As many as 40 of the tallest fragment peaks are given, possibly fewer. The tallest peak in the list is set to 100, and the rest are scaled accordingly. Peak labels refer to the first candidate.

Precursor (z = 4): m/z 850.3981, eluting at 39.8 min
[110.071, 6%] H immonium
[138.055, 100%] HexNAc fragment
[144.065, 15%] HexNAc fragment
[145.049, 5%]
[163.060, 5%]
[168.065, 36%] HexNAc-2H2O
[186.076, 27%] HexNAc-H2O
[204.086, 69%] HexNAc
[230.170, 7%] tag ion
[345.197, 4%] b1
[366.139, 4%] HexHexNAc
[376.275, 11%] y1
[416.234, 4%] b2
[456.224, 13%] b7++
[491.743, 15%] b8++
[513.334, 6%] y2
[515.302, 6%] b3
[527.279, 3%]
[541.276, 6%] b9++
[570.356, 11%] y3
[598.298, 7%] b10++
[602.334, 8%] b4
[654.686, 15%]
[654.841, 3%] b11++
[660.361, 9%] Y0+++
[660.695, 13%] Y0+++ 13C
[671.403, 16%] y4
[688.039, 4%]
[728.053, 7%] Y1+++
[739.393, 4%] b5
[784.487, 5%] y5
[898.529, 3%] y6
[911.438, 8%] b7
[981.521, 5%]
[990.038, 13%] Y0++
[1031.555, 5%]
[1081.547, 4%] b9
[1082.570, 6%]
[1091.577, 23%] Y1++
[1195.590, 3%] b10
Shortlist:
  [TMT6plex]-DAVSHGDAVN[Glycan:HexNAc3Hex5]ITGHK[TMT6plex] (0.90)
PTMs: a TMT 6/10/11-plex tag on the N-terminus, an N-glycan of composition HexNAc3Hex5 on N10 and a TMT 6/10/11-plex tag on K15
Chemical formula: C133[13C]8H230N26[15N]2O67
Calculated mass: 3397.5660 Da
Cleavages seen: 13 of 14
Protein match: Female sterile (1) M3 (fs(1)M3, Q9W451)
Location: 865-879
Precursor neutral mass: 3397.563 Da
Stretches of unproven order: G6-D7

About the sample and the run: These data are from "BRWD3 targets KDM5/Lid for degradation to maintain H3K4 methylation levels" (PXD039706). Sample from Drosophila melanogaster. Experimental condition: material: embryos; time: 18-24 h after egg laying; extract: anti-HA immunoprecipitation; mixed conditions: BRWD3-HA IP and Oregon-R control IP, 3 replicates each. The peptides come from proteins digested with trypsin. MS2 spectra: HCD, acquired on Orbitrap Fusion.